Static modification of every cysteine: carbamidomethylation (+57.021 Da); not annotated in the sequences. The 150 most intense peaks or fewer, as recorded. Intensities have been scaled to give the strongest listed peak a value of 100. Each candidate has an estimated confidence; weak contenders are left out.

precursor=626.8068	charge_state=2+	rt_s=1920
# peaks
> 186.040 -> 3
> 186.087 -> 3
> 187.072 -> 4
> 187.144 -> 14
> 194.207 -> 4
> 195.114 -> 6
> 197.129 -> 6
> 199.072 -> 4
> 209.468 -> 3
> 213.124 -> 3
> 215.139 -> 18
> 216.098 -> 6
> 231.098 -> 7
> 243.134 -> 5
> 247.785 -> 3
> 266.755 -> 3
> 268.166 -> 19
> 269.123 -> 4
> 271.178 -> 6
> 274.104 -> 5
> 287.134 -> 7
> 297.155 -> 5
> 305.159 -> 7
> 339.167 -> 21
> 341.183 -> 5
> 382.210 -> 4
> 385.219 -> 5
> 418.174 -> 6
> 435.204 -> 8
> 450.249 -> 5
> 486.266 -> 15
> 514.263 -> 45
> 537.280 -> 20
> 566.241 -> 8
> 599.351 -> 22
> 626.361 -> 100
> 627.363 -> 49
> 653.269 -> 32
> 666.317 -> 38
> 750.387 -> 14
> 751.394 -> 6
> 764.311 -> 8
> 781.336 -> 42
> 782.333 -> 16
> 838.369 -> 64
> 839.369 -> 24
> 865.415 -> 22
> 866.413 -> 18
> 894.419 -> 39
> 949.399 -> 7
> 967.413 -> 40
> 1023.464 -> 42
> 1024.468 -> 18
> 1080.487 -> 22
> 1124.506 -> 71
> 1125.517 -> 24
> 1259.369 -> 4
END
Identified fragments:
| m/z | ion |
|---|---|
| 435.204 | y3 +MER |
| 566.241 | y4 +M |
| 653.269 | y5 +S |
| 781.336 | y6 +Q |
| 894.419 | y7 +I |
| 1023.464 | y8 +E |
| 1124.506 | y9 +T |
| 287.134 | y2-NH3 |
| 418.174 | y3-NH3 |
| 764.311 | y6-NH3 |
| 213.124 | b2-NH3 |
| 341.183 | b3-H2O |
| 782.333 | y6 isotope |
| 1024.468 | y8 isotope |
| 1125.517 | y9 isotope |
Proposed sequence: KTEIQSMMER
Estimated confidence: near certain, 99%
Elemental formula: C50H89N15O18S2; Calculated mass: 1251.5951 Da; Precursor error: +3.1 ppm; Matched intensity: 33%; Bond coverage: 7 of 9; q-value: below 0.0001; Species: Leishmania mexicana; Observed mass: 1251.599 Da
Likely interfering peptide: ATLEGDESGAFR/2 at m/z 626.79, with y4 450.249, y5 537.280, y6 666.317, y8 838.369, y9 967.413

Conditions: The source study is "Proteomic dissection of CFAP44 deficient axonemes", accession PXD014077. Species sampled: Leishmania mexicana MHOM/GT/2001/U1103. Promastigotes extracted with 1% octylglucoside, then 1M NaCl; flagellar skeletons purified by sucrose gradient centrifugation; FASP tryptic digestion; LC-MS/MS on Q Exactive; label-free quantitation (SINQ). Recorded for this sample: strain: MHOM/GT/2001/U1103 Cas9 T7; material: flagellar skeletons (axonemes) of promastigotes; genotype: parental (Cas9 T7); extract: detergent- and salt-insoluble flagellar skeleton fraction. The protease here was trypsin. Instrument used: Q Exactive. Fragmentation used: HCD.